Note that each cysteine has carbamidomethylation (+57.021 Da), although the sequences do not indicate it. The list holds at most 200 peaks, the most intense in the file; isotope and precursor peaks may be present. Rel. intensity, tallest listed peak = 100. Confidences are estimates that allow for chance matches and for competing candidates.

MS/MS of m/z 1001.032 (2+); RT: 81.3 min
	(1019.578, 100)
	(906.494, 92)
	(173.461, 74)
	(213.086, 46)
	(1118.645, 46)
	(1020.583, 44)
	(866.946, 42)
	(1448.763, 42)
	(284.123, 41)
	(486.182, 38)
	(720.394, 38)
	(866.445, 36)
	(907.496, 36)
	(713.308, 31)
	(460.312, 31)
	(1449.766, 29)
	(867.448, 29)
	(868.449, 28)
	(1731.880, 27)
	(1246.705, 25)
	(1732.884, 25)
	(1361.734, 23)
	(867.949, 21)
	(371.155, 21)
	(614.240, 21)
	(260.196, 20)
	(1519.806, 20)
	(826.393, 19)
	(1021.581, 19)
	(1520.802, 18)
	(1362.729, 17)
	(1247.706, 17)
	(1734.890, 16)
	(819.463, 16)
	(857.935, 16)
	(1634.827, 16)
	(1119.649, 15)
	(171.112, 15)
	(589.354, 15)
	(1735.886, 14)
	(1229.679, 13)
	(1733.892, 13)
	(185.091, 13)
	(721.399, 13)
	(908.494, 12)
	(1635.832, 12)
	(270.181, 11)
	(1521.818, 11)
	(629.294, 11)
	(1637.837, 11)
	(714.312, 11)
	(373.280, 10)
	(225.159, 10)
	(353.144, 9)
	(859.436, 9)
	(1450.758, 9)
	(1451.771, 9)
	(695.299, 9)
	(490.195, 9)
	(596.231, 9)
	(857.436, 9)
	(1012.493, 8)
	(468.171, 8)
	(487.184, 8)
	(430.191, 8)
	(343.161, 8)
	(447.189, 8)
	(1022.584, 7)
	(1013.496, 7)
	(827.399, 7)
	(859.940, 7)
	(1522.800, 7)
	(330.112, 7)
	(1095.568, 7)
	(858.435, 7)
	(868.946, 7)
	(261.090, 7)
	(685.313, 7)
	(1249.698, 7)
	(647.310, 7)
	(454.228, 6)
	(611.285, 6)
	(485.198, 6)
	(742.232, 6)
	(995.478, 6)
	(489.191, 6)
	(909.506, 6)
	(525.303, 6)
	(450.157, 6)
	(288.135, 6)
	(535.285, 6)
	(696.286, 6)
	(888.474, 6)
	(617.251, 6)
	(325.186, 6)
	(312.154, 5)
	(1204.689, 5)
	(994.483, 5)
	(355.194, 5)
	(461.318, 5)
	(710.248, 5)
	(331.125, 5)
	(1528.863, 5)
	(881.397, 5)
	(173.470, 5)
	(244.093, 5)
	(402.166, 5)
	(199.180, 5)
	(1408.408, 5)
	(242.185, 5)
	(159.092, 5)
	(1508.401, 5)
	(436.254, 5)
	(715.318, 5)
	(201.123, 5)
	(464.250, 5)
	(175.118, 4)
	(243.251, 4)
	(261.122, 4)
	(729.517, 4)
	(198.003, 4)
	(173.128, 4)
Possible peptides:
1. LGVPDASDQVISVMESLIK | very high
Modified residues: none; Chemical formula: C87H149N21O30S; Explained intensity: 72%; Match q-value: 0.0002; Measured neutral mass: 2000.049 Da
Peaks accounted for:
y2	260.196
y3	373.280
y4	460.312
y5	589.354
y6	720.394
y7	819.463
y8	906.494
y9	1019.578
y10	1118.645
y11	1246.705
y12	1361.734
y13	1448.763
y14	1519.806
y15	1634.827
y16	1731.880
y16^2	866.445
b2	171.112
b3	270.181
b11	1095.568
y11-NH3	1229.679
y16-H2O^2	857.436
y16-NH3^2	857.935
b5-H2O	464.250
b6-H2O	535.285
a3	242.185
int IS-CO	173.128
int PD-CO	185.091
int IS	201.123
int PD	213.086
int DQ	244.093
int ME	261.090
int PDA	284.123
int VPD	312.154
int SDQ	331.125
int DQV	343.161
int PDAS	371.155
int SDQV	430.191
int SVME	447.189
int PDASD	486.182
int PDASDQ	614.240
y4+i	461.318
int PDASD+i	487.184
y6+i	721.399
y16-NH3^2+i	858.435
y16^2+i	866.946
y16^2+2i	867.448
y16^2+3i	867.949
y8+i	907.496
y8+2i	908.494
y9+i	1020.583
y9+2i	1021.581
y9+3i	1022.584
y10+i	1119.649
y11+i	1247.706
y12+i	1362.729
y13+i	1449.766
y13+2i	1450.758
y13+3i	1451.771
y14+i	1520.802
y14+2i	1521.818
y15+i	1635.832
y16+i	1732.884
y16+2i	1733.892
y16+3i	1734.890

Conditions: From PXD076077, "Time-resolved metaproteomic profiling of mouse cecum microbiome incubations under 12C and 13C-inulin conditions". Cleaved with trypsin. MS/MS on Orbitrap Fusion, fragmentation by HCD.